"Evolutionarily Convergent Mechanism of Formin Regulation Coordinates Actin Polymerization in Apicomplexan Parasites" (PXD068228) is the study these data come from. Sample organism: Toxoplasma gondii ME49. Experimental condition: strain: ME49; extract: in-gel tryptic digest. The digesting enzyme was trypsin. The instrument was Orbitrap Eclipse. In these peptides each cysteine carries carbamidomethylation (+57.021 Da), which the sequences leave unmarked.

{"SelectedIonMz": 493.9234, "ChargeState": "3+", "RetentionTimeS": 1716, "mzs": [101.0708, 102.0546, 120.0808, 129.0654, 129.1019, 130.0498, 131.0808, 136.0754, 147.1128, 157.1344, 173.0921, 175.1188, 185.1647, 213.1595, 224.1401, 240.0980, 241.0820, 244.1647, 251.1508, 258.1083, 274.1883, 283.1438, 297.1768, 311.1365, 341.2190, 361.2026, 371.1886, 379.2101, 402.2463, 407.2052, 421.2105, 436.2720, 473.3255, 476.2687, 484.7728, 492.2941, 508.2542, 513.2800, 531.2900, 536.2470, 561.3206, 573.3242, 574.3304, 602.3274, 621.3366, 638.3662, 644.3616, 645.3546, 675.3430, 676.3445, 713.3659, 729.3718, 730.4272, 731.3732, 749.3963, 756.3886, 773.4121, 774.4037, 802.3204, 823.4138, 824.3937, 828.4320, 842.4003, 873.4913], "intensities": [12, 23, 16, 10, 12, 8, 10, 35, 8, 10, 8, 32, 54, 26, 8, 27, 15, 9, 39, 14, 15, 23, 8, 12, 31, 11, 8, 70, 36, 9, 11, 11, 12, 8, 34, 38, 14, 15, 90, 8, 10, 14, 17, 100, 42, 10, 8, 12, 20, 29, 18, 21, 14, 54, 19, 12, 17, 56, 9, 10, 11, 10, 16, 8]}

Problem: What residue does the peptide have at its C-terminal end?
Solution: Arginine [R].

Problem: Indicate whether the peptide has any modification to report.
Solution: The answer is no.

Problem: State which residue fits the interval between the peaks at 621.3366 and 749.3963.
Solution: The spacing comes out at 128.0597. That corresponds to glutamine (Q), residue mass 128.0586.

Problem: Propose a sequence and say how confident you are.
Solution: LHQLEQEAEQVR (prob. 99%)

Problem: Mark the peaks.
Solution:
  175.1188 y1
  274.1883 y2
  402.2463 y3
  531.2900 y4
  602.3274 y5
  731.3732 y6
  251.1508 b2
  379.2101 b3
  492.2941 b4
  621.3366 b5
  749.3963 b6
  513.2800 y4-H2O
  713.3659 y6-H2O
  842.4003 y7-NH3
  421.2105 y7-H2O++
  361.2026 b3-H2O
  240.0980 int EQ-H2O
  258.1083 int EQ
  508.2542 int HQLE
  101.0708 Q immonium
  102.0546 E immonium

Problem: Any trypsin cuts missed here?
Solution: There are none.

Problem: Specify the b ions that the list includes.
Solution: b2, b3, b4, b5 and b6.

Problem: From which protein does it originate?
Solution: Transmembrane protein (TGME49_241240, S8GFM4), residues 297 to 308.